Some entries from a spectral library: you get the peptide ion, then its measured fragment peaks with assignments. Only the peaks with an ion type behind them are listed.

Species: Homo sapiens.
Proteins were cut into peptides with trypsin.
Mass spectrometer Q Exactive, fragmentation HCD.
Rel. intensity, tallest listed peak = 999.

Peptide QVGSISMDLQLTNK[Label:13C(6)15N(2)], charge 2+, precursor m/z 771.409
BEGIN PEAKS
* 101.071 / 177 a1
* 137.116 / 390 y1-H2O
* 155.128 / 206 y1
* 173.129 / 310 int SI-CO
* 183.113 / 601 int SI-H2O
* 200.140 / 999 a2
* 201.124 / 172 int SI
* 211.108 / 211 b2-NH3
* 216.099 / 263 int TN
* 228.135 / 400 b2
* 269.171 / 165 y2
* 355.163 / 247 b4-NH3
* 370.219 / 247 y3
* 483.301 / 316 y4
* 724.447 / 237 y6
* 762.900 / 328 prec-NH3++
* 1057.544 / 919 y9
* 1256.628 / 233 b12-NH3
END PEAKS
Match probability: 99%